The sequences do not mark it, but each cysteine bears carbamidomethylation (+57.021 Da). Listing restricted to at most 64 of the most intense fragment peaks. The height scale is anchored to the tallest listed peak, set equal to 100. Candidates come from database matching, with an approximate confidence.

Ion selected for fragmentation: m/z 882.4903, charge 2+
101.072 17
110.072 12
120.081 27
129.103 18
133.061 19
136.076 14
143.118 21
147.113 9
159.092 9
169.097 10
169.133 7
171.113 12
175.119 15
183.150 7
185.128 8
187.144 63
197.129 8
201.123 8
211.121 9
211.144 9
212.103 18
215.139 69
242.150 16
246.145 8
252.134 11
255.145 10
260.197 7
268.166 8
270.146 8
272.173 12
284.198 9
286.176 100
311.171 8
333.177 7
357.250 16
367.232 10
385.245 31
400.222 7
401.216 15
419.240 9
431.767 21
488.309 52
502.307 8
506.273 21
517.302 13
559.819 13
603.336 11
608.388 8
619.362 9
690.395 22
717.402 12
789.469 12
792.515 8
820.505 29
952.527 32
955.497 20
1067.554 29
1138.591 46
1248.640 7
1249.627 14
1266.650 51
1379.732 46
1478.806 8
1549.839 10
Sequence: TIAVIQADYVAISFPR
Assignment confidence: secure
Chemical formula: C82H130N20O23
Mass error: +2.4 ppm
Matched intensity: 67%
Observed mass: 1762.966 Da
Order not fixed by the main ion series: T1-I2
Matched peaks: 101.07: immonium Q; 120.08: immonium F; 136.08: immonium Y; 143.12: AV-CO internal; 171.11: AV internal; 175.12: y1; 185.13: IA internal; 187.14: a2; 197.13: b2-H2O; 201.12: IS internal; 215.14: b2; 242.15: IQ internal; 255.15: y2-NH3; 268.17: b3-H2O; 272.17: y2; 284.20: IAV internal; 286.18: b3; 357.25: a4; 367.23: b4-H2O; 385.25: b4; 419.24: y3; 506.27: y4; 619.36: y5; 690.40: y6; 789.47: y7; 952.53: y8; 1067.55: y9; 1138.59: y10; 1248.64: y11-H2O; 1249.63: y11-NH3; 1266.65: y11; 1379.73: y12; 1478.81: y13; 1549.84: y14

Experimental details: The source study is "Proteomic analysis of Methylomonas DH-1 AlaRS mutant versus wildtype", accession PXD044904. Material from Methylomonas sp. was analysed. Sample details: strain: DH-1; material: cells; medium: nitrate mineral salts medium with 20% methane. Peptides were generated by digestion with trypsin. The instrument was Q Exactive Plus, and the fragmentation method was HCD.